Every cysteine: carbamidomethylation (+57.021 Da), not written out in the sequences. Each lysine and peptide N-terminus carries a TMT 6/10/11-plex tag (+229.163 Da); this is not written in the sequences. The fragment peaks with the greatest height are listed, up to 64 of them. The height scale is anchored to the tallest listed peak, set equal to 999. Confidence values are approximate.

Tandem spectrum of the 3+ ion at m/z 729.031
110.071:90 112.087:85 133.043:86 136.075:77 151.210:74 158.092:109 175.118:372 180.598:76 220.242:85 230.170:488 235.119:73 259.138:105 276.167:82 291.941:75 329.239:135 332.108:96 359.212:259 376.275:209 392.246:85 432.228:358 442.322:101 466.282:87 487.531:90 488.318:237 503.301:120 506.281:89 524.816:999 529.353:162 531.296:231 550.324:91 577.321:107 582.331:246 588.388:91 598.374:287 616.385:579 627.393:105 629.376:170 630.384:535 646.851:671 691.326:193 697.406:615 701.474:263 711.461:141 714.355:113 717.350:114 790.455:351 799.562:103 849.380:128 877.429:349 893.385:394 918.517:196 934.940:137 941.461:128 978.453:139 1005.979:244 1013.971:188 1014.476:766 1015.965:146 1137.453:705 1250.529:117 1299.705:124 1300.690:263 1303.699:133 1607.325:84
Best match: SDVCSDEDLQYRLVTR
Match confidence: confident
Elemental formula: C88[13C]4H150N25[15N]O33S | Theoretical neutral mass: 2184.0684 Da | Share of listed intensity explained: 51% | Backbone bonds with an ion: 11 of 15 | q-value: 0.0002 | Source protein: enoyl-CoA hydratase (HADHA, A0ABI7XMS2) | Location: 665-680 | Taxon: Felis catus | Observed mass: 2184.071 Da | Order taken from the database: S5-D6, Q10-R12, L13-V14
Assignments: immonium R-NH3 (112.087), immonium C(cam) (133.043), immonium Y (136.075), y1-NH3 (158.092), y1 (175.118), intact tag (230.170), y2-NH3 (259.138), y2 (276.167), int SDE (332.108), b2 (432.228), y4 (488.318), a3 (503.301), y8++ (524.816), b3 (531.296), y9++ (582.331), y5-NH3 (627.393), y10++ (646.851), b4 (691.326), y6-NH3 (790.455), b12++ (849.380), y14++ (877.429), b6 (893.385), y7-NH3 (918.517), y15++ (934.940), b15++ (1005.979), b8 (1137.453), b9 (1250.529)

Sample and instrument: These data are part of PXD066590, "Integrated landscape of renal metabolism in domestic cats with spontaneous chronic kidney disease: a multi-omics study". The sample originates from Felis catus. Experimental condition: material: kidney medulla. Proteolytic enzyme: trypsin. The mass spectrometer used for acquisition was Orbitrap Fusion Lumos.